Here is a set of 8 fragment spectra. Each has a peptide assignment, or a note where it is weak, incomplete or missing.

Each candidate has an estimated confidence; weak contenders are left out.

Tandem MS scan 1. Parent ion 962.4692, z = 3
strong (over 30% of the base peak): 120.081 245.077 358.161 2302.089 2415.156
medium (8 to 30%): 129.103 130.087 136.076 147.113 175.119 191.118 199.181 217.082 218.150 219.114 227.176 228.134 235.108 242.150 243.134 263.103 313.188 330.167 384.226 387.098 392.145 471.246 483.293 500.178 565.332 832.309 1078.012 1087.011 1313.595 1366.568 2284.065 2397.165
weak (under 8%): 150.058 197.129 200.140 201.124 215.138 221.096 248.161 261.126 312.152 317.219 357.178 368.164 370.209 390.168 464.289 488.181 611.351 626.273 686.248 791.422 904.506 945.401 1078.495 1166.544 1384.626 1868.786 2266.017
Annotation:
* 147.113 = y1 +K
* 791.422 = y7
* 904.506 = y8 +I
* 1087.011 = y21²⁺
* 2302.089 = y22 +E
* 2415.156 = y23 +I
* 245.077 = b2 +DE
* 358.161 = b3 +L
* 471.246 = b4 +I
* 1366.568 = b12
* 1868.786 = b18
* 129.103 = y1-H2O
* 130.087 = y1-NH3
* 1078.012 = y21-H2O²⁺
* 1078.495 = y21-NH3²⁺
* 2284.065 = y22-H2O
* 2397.165 = y23-H2O
* 217.082 = a2
* 330.167 = a3
* 199.181 = internal LI-CO
* 201.124 = internal SL
* 215.138 = internal EL-CO
* 227.176 = internal LI
* 242.150 = internal IQ
* 243.134 = internal EL
* 370.209 = internal IQQ
* 483.293 = internal LIQQ
Candidate peptides:
1. DELIIEGNSLEDVSSSAALIQQSTTVK with a calcium ion in place of two protons (+37.947 Da) (unlocalised) | 0.40

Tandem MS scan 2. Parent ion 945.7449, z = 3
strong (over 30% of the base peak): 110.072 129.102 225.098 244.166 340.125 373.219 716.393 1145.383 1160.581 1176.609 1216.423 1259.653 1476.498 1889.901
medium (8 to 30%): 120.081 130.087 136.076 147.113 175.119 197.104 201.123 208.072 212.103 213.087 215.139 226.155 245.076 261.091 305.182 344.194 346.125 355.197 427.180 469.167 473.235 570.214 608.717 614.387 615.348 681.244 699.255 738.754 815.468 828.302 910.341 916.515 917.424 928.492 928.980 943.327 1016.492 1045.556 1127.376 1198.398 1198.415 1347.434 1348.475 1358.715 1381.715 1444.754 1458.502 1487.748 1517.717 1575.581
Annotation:
* 147.113 = y1 +K
* 244.166 = y2 +P
* 615.348 = y5 +NKE
* 716.393 = y6 +T
* 815.468 = y7 +V
* 916.515 = y8 +T
* 1045.556 = y9 +E
* 1160.581 = y10 +D
* 1259.653 = y11 +V
* 1358.715 = y12 +V
* 1487.748 = y13 +E
* 225.098 = b2 +SH
* 340.125 = b3 +D
* 469.167 = b4 +E
* 570.214 = b5 +T
* 699.255 = b6 +E
* 828.302 = b7 +E
* 943.327 = b8 +D
* 1145.383 = b10 +SD
* 1216.423 = b11 +A
* 608.717 = b11²⁺
* 1476.498 = b13 +ME
* 738.754 = b13²⁺
* 1575.581 = b14 +V
* 129.102 = y1-H2O
* 130.087 = y1-NH3
* 226.155 = y2-H2O
* 355.197 = y3-H2O
* 681.244 = b6-H2O
* 1127.376 = b10-H2O
* 1198.415 = b11-H2O
* 1458.502 = b13-H2O
* 197.104 = a2
* 201.123 = internal TV
* 245.076 = internal DE
* 261.091 = internal ME
* 344.194 = internal TNK
* 346.125 = internal DET
* 473.235 = internal TNKE
* 110.072 = Imm-H
Candidate peptides:
1. SHDETEEDSDAMEVVDETVTNKEPK as its M+1 isotope | 0.99
Elemental formula: C114H180N30O52S; Monoisotopic mass: 2833.2084 Da; Bond coverage: 20 of 24; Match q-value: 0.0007

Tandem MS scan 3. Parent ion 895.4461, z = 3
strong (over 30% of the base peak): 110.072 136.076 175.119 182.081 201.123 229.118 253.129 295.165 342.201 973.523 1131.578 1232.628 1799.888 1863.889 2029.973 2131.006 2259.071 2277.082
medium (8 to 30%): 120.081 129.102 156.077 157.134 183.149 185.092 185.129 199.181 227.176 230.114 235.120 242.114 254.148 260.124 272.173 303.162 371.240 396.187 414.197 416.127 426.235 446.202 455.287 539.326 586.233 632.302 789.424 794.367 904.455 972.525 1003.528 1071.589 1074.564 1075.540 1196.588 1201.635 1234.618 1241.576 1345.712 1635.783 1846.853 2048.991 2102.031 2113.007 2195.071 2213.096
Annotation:
* 182.081 = y1 +Y
* 295.165 = y2 +L
* 229.118 = b2 +DL
* 342.201 = b3 +L
* 455.287 = b4 +L
* 1196.588 = b10
* 1863.889 = b16
* 2277.082 = b20
* 1799.888 = b16-CH4SO
* 1846.853 = b16-NH3
* 2029.973 = b18-H2O
* 2131.006 = b19-H2O
* 2213.096 = b20-CH4SO
* 2259.071 = b20-H2O
* 201.123 = a2
* 414.197 = internal PSTQ
* 110.072 = Imm-H
* 136.076 = Imm-Y
Candidate peptides:
1. DLLLM[Oxidation]SHLQETVQHSDPSTQILY | 0.85
Elemental formula: C117H186N30O40S; Monoisotopic mass: 2683.3163 Da; Precursor mass error: +0.1 ppm; Bond coverage: 8 of 22; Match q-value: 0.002

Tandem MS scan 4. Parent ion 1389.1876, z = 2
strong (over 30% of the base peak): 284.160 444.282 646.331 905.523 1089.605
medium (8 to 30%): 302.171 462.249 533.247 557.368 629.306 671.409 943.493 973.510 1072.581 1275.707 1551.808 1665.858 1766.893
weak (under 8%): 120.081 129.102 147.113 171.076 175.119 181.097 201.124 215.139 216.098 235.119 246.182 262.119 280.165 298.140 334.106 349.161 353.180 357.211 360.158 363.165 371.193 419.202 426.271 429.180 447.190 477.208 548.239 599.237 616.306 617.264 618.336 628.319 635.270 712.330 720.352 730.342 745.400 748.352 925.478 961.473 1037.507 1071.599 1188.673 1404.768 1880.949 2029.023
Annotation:
* 147.113 = y1 +K
* 246.182 = y2 +V
* 444.282 = y4 +PT
* 557.368 = y5 +L
* 671.409 = y6 +N
* 905.523 = y8 +PH
* 1089.605 = y10 +PS
* 1188.673 = y11 +V
* 1275.707 = y12 +S
* 1551.808 = y14 +FE
* 1665.858 = y15 +N
* 1766.893 = y16 +T
* 1880.949 = y17 +N
* 302.171 = b3 +STL
* 548.239 = b5 +MD
* 635.270 = b6 +S
* 748.352 = b7 +L
* 129.102 = y1-H2O
* 426.271 = y4-H2O
* 1071.599 = y10-H2O
* 1072.581 = y10-NH3
* 171.076 = b2-H2O
* 284.160 = b3-H2O
* 617.264 = b6-H2O
* 730.342 = b7-H2O
* 201.124 = internal SL
* 215.139 = internal TL
* 216.098 = internal NT
* 235.119 = internal PH
* 262.119 = internal FN
* 334.106 = internal MDS
* 349.161 = internal PHN
* 360.158 = internal LMD
* 363.165 = internal FNT
* 371.193 = internal SVPS
* 419.202 = internal PSPH
* 447.190 = internal LMDS
* 462.249 = internal PHNL
* 477.208 = internal FNTN
* 533.247 = internal PSPHN
* 646.331 = internal PSPHNL
* 120.081 = Imm-F
Candidate peptides:
1. STLMDSLFNTNFESVPSPHNLPTVK as its M+2 isotope | 0.99
Elemental formula: C123H191N31O40S; Monoisotopic mass: 2774.3585 Da; Bond coverage: 17 of 24; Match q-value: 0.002

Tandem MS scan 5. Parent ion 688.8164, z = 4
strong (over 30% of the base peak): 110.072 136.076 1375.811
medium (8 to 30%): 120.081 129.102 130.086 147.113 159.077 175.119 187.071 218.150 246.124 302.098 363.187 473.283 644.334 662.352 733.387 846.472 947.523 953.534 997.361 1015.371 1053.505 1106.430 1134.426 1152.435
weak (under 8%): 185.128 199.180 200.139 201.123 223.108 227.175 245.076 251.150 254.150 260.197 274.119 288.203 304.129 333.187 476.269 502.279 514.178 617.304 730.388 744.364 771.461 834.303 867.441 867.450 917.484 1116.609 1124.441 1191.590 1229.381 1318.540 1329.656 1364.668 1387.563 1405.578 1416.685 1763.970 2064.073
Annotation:
* 147.113 = y1 +K
* 218.150 = y2 +A
* 502.279 = y4 +FH
* 617.304 = y5 +D
* 730.388 = y6 +L
* 867.450 = y7 +H
* 1053.505 = y9 +GE
* 1329.656 = y11 +YI
* 1416.685 = y12 +S
* 744.364 = y13²⁺ +A
* 187.071 = b2 +EG
* 1015.371 = b8
* 1152.435 = b9 +H
* 129.102 = y1-H2O
* 130.086 = y1-NH3
* 200.139 = y2-H2O
* 201.123 = y2-NH3
* 834.303 = b7-H2O
* 997.361 = b8-H2O
* 1134.426 = b9-H2O
* 1318.540 = b11-H2O
* 1405.578 = b12-H2O
* 159.077 = a2
* 1124.441 = a9
* 185.128 = internal IA
* 251.150 = internal HI
* 110.072 = Imm-H
* 120.081 = Imm-F
* 136.076 = Imm-Y
Candidate peptides:
1. EGYDHSYYHIASYIGEHLDFHAK | 0.75

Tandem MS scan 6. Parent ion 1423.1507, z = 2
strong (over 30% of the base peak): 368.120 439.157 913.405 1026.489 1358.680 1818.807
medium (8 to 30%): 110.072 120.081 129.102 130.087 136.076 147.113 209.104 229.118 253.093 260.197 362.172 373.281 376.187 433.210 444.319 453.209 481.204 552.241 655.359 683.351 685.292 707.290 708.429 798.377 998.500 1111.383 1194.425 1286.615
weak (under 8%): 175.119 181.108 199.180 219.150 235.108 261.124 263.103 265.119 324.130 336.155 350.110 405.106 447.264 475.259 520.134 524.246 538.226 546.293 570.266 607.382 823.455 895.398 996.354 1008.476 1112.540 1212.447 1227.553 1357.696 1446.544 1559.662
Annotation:
* 147.113 = y1 +K
* 260.197 = y2 +I
* 373.281 = y3 +L
* 444.319 = y4 +A
* 607.382 = y5 +Y
* 708.429 = y6 +T
* 823.455 = y7 +D
* 1227.553 = y10 +DC[Carbamidomethyl]E
* 1818.807 = y15
* 229.118 = b2 +ID
* 376.187 = b3 +F
* 475.259 = b4 +V
* 546.293 = b5 +A
* 683.351 = b6 +H
* 798.377 = b7 +D
* 913.405 = b8 +D
* 1026.489 = b9 +I
* 1286.615 = b11 +PY
* 129.102 = y1-H2O
* 130.087 = y1-NH3
* 895.398 = b8-H2O
* 1008.476 = b9-H2O
* 655.359 = a6
* 998.500 = a9
* 181.108 = internal AH-CO
* 209.104 = internal AH
* 235.108 = internal YA
* 253.093 = internal HD
* 261.124 = internal PY
* 263.103 = internal DF
* 265.119 = internal YT
* 324.130 = internal AHD
* 336.155 = internal TYA
* 362.172 = internal DFV
* 368.120 = internal HDD
* 405.106 = internal EDC[Carbamidomethyl]
* 433.210 = internal DFVA
* 439.157 = internal AHDD
* 481.204 = internal HDDI
* 520.134 = internal DC[Carbamidomethyl]ED
* 707.290 = internal PYTTED
* 110.072 = Imm-H
* 120.081 = Imm-F
* 136.076 = Imm-Y
Candidate peptides:
1. IDFVAHDDIPYTTEDC[Carbamidomethyl]EDTYALIK as its M+1 isotope | 0.99
Elemental formula: C126H186N28O45S; Monoisotopic mass: 2843.2848 Da; Bond coverage: 17 of 23; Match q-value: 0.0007

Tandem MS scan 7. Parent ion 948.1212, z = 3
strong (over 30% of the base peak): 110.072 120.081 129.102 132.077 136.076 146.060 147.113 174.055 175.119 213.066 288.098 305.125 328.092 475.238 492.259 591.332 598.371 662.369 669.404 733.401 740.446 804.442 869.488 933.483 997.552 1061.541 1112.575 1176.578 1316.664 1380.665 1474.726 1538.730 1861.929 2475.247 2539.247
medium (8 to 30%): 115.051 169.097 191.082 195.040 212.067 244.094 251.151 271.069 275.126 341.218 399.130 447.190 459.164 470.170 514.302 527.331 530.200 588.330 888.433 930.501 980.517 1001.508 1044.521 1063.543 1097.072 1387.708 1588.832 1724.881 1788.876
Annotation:
* 175.119 = y1 +R
* 492.259 = y4 +VM[Oxidation]A
* 591.332 = y5 +V
* 662.369 = y6 +A
* 733.401 = y7 +A
* 804.442 = y8 +A
* 933.483 = y9 +E
* 1061.541 = y10 +Q
* 1176.578 = y11 +D
* 1380.665 = y13 +GF
* 1538.730 = y15 +SA
* 1788.876 = y17 +HI
* 1063.543 = y20²⁺ +SLH
* 2539.247 = y25
* 475.238 = y4-NH3
* 527.331 = y5-CH4SO
* 598.371 = y6-CH4SO
* 669.404 = y7-CH4SO
* 740.446 = y8-CH4SO
* 869.488 = y9-CH4SO
* 997.552 = y10-CH4SO
* 1044.521 = y10-NH3
* 1112.575 = y11-CH4SO
* 1316.664 = y13-CH4SO
* 1387.708 = y14-CH4SO
* 1474.726 = y15-CH4SO
* 1724.881 = y17-CH4SO
* 1861.929 = y18-CH4SO
* 2475.247 = y25-CH4SO
* 244.094 = internal GDA
* 341.218 = internal AAVV
* 110.072 = Imm-H
* 120.081 = Imm-F
Candidate peptides:
1. N[Deamidated]WGDAAVSLHHISAGFDQEAAAVVM[Oxidation]AR as its M+2 isotope | 0.85
2. NWGDAAVSLHHISAGFDQEAAAVVM[Oxidation]AR as its M+3 isotope | 0.05
The 1 Da shift has two readings: isotope or deamidation.
Elemental formula: C123H186N36O40S; Monoisotopic mass: 2839.3348 Da; Bond coverage: 14 of 26

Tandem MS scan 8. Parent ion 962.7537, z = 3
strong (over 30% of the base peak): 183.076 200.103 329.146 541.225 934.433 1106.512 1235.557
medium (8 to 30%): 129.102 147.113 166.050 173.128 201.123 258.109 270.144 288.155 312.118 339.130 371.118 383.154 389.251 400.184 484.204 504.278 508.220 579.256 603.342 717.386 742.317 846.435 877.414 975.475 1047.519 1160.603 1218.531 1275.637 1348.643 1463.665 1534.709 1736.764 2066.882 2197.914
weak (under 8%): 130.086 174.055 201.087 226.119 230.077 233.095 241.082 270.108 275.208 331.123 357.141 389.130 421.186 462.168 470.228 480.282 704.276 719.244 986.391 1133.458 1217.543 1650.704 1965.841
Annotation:
* 147.113 = y1 +K
* 275.208 = y2 +K
* 389.251 = y3 +N
* 504.278 = y4 +D
* 603.342 = y5 +V
* 717.386 = y6 +N
* 846.435 = y7 +E
* 975.475 = y8 +E
* 1106.512 = y9 +M
* 1235.557 = y10 +E
* 1348.643 = y11 +I
* 1463.665 = y12 +D
* 1534.709 = y13 +A
* 1736.764 = y15 +SD
* 1965.841 = y17 +ND
* 2066.882 = y18 +T
* 2197.914 = y19 +M
* 200.103 = b2 +AQ
* 329.146 = b3 +E
* 400.184 = b4 +A
* 129.102 = y1-H2O
* 130.086 = y1-NH3
* 1217.543 = y10-H2O
* 1218.531 = y10-NH3
* 183.076 = b2-NH3
* 312.118 = b3-NH3
* 383.154 = b4-NH3
* 173.128 = internal SL-CO
* 201.087 = internal EA
* 201.123 = internal SL
* 230.077 = internal ND
* 233.095 = internal MT
* 258.109 = internal QE
* 270.144 = internal SSL-H2O
* 288.155 = internal SSL
* 331.123 = internal TND
* 389.130 = internal DSDA
* 462.168 = internal MTND
Candidate peptides:
1. AQEASSLMTNDSDADIEMEENVDNKK as its M+2 isotope | 0.99
Elemental formula: C114H186N32O51S2; Monoisotopic mass: 2883.2386 Da; Bond coverage: 20 of 25; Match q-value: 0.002

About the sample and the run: Species listed for the study: Spodoptera frugiperda and Trichoplusia ni. Enzymatic digestion was performed using trypsin. Fragment m/z values are singly charged equivalents where a charge could be assigned, and as recorded otherwise.